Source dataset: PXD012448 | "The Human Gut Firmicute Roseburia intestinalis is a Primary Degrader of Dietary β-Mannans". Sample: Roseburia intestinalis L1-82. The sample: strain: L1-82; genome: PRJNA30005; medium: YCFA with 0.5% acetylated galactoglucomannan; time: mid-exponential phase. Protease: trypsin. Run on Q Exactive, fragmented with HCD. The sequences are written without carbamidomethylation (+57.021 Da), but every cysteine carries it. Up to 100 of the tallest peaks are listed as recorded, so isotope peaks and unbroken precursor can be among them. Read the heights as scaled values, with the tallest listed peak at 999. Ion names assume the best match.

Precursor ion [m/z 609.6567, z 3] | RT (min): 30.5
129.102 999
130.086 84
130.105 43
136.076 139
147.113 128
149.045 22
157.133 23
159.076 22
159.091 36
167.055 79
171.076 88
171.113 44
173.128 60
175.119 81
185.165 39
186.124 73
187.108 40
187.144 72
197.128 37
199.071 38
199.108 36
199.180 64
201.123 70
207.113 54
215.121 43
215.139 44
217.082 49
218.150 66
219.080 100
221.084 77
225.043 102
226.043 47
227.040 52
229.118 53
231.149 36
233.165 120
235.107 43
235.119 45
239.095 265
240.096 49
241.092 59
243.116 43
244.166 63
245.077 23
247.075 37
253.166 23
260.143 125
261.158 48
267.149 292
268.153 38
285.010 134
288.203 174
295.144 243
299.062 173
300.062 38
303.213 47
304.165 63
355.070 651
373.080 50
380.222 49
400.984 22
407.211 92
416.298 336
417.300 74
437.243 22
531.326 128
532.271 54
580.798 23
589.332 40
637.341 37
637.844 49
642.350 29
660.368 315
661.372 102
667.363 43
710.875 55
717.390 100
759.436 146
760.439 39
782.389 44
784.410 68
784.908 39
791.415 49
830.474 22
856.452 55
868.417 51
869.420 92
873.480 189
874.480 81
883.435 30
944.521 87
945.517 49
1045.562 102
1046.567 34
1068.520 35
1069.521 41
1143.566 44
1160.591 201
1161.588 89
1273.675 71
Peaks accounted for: 147.113 y1 +K; 303.213 y2 +R; 416.298 y3 +I; 531.326 y4 +D; 660.368 y5 +E; 759.436 y6 +V; 380.222 y6^2; 873.480 y7 +N; 437.243 y7^2; 944.521 y8 +A; 1045.562 y9 +T; 1160.591 y10 +D; 580.798 y10^2; 1273.675 y11 +I; 637.341 y11^2; 710.875 y12^2 +F; 784.410 y13^2 +F; 260.143 b2 +MK; 407.211 b3 +F; 667.363 b5 +FI; 782.389 b6 +D; 883.435 b7 +T; 1068.520 b9 +AN; 129.102 y1-H2O; 130.086 y1-NH3; 642.350 y5-H2O; 856.452 y7-NH3; 1143.566 y10-NH3; 243.116 b2-NH3; 130.105 y1-H2O isotope; 417.300 y3 isotope; 637.844 y11^2 isotope; 661.372 y5 isotope; 760.439 y6 isotope; 784.908 y13^2 isotope; 874.480 y7 isotope; 945.517 y8 isotope; 1046.567 y9 isotope; 1069.521 b9 isotope; 1161.588 y10 isotope
Match: MKFFIDTANVEDIRK
Confidence in the match: 99%
Other candidates: n/a
Matched intensity: 47%; Bonds covered: 13 of 14; Taxon: Roseburia intestinalis; Neutral mass: 1825.948 Da; Order taken from the database: M1-K2